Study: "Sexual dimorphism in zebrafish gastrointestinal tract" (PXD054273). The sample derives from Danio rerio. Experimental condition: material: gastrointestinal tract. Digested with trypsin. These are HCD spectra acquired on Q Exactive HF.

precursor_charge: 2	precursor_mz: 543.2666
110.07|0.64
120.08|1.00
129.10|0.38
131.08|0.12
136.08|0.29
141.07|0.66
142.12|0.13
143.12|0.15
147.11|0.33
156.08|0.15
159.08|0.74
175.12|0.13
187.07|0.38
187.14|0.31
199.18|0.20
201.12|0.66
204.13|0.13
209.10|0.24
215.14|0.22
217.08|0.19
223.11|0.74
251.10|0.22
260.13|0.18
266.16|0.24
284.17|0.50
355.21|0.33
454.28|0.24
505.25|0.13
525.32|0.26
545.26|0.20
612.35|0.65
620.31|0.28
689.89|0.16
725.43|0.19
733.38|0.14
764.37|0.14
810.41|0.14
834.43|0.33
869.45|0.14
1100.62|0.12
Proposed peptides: {"TDLQNYFGK": "90%"}
Chemical formula: C49H72N12O16
Error: -0.3 ppm
Bond coverage: 3 of 8
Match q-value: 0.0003
Protein match: Interferon-induced very large GTPase 1 isoform X1 (zmp:0000000845, A0A8M9PQC7)
Position in protein: 1776-1784
Species: Danio rerio
Residues the ladder does not order: T1-D2, L3-F7
Fragment ions:
| m/z | ion |
|---|---|
| 120.08 | imm(F) |
| 129.10 | y1-H2O+ |
| 147.11 | y1+ |
| 136.08 | imm(Y) |
| 217.08 | b2+ |
| 869.45 | y7+ |
| 204.13 | y2+ |